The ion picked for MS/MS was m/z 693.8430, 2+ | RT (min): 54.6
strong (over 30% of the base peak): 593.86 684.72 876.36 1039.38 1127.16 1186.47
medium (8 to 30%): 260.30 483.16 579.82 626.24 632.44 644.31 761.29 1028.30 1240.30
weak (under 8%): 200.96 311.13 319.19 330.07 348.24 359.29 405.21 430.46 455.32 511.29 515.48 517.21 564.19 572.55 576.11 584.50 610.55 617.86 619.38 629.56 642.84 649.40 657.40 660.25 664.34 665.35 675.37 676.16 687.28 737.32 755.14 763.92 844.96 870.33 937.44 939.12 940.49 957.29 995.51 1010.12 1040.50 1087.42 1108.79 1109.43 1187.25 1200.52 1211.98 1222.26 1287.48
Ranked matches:
* VTFYDEDSAVLK (secure)
Mods: none | Calculated mass: 1385.6715 Da | Precursor mass error: -0.0 ppm | Explained intensity: 76% | Bonds covered: 11 of 11 | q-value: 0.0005 | Protein's organism: Butyrivibrio fibrisolvens | Order not fixed by the main ion series: none
Ion assignments:
- b2, 200.96
- y2, 260.30
- b3-H2O, 330.07
- b3, 348.24
- y3, 359.29
- a4, 483.16
- y5, 517.21
- y10 2+, 593.86
- b5, 626.24
- y6, 632.44
- y11 2+, 644.31
- p-H2O 2+, 684.72
- b6-H2O, 737.32
- b6, 755.14
- y7, 761.29
- b7, 870.33
- y8, 876.36
- b8, 957.29
- b9, 1028.30
- y9, 1039.38
- y9 M+1, 1040.50
- b10-H2O, 1109.43
- y10, 1186.47
- b11, 1240.30
- y11, 1287.48

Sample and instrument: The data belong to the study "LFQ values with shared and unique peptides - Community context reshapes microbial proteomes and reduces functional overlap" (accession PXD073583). Conditions of this sample: medium: YCFA medium. Enzyme used for proteolysis: trypsin. Precursors were fragmented using CID. Expect fragment mass errors of up to 0.5 m/z.